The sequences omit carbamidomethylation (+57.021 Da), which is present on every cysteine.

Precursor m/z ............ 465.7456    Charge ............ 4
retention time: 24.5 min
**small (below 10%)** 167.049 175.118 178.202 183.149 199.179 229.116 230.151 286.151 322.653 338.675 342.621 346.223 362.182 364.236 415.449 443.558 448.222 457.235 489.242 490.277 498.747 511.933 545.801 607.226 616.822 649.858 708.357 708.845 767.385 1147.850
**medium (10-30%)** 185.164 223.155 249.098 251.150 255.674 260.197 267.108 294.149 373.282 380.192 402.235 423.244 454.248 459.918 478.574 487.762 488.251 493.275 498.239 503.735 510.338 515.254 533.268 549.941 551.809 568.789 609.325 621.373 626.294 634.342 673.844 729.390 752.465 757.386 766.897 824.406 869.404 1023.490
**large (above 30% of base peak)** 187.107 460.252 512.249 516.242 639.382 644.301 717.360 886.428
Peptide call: VIDVSEDKEAQRPAFR
Confidence in the match: firm
Alternative assignments: nothing close
Mods: none | Mass error: -0.2 ppm | Intensity explained: 22% | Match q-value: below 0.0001 | Protein: [Pyruvate dehydrogenase [acetyl-transferring]]-phosphatase 1, mitochondrial (PTC5, Q12511) | Location: 462-477 | Observed mass: 1858.953 Da
Identified fragments: 175.118 = y1; 185.164 = a2; 423.244 = y7++; 478.574 = y12+++; 487.762 = y8++; 490.277 = y4; 549.941 = y14+++; 551.809 = y9++; 609.325 = y10++; 673.844 = y11++; 708.357 = y12-H2O++; 708.845 = y12-NH3++; 717.360 = y12++; 766.897 = y13++; 824.406 = y14++

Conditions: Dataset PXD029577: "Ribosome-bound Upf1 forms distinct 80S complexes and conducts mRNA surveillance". The sample was sourced from Saccharomyces cerevisiae. Experimental condition: method: Orbitrap Fusion Lumos, C-terminal FLAG tag dataset. Proteolytic enzyme: trypsin.